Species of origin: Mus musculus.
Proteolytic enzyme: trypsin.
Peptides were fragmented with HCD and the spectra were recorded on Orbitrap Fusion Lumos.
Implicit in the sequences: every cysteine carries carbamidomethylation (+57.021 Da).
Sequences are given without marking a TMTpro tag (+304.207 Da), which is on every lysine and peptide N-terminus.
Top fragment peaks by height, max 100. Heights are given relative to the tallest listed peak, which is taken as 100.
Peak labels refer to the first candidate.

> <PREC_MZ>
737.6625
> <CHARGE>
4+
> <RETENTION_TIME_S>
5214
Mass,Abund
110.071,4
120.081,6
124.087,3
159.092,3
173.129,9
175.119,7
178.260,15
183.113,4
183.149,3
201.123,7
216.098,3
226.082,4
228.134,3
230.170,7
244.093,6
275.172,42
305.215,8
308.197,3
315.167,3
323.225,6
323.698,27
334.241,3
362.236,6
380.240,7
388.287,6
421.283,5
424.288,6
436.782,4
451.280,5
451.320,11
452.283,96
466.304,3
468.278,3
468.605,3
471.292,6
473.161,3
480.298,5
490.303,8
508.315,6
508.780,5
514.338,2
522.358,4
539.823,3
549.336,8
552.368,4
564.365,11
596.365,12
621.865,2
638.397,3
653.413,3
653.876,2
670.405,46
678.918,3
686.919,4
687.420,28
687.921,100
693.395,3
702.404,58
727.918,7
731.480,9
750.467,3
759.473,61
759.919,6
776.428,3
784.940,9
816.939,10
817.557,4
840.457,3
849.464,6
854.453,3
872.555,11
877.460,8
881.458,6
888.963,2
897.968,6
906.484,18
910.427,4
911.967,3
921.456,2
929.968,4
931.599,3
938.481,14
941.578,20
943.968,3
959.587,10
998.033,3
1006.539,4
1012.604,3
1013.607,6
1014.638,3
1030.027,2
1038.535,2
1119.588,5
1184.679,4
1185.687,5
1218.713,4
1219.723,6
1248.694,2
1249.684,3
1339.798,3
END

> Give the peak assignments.
175.119 → y1 +R
817.557 → y4 +PIK
931.599 → y5 +N
466.304 → y5^2
539.823 → y6^2 +M[Oxidation]
596.365 → y7^2 +L
653.876 → y8^2 +D
702.404 → y9^2 +P
468.605 → y9^3
759.919 → y10^2 +D
816.939 → y11^2 +N
881.458 → y12^2 +E
938.481 → y13^2 +N
1038.535 → y15^2 +SI
452.283 → b1 +F
549.336 → b2 +P
759.473 → b4 +PL
872.555 → b5 +I
959.587 → b6 +S
1014.638 → y6-CH4SO
564.365 → y7-CH4SO^2
1339.798 → y9-CH4SO
670.405 → y9-CH4SO^2
693.395 → y9-H2O^2
727.918 → y10-CH4SO^2
784.940 → y11-CH4SO^2
849.464 → y12-CH4SO^2
906.484 → y13-CH4SO^2
929.968 → y13-NH3^2
1006.539 → y15-CH4SO^2
1030.027 → y15-NH3^2
941.578 → b6-H2O
424.288 → a1
731.480 → a4
308.197 → internal-PPL
315.167 → internal-SIN
421.283 → internal-PPLI
473.161 → internal-NEND
508.315 → internal-PPLIS
120.081 → imm F
305.215 → cleaved tag

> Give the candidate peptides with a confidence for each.
FPPLISINENDPDLM[Oxidation]NPIKR - 0.99

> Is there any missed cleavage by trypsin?
Total missed: 1 (after K19).

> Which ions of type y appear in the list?
y1, y4, y5, y6, y7, y8, y9, y10, y11, y12, y13 and y15.

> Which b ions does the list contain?
b1, b2, b4, b5 and b6.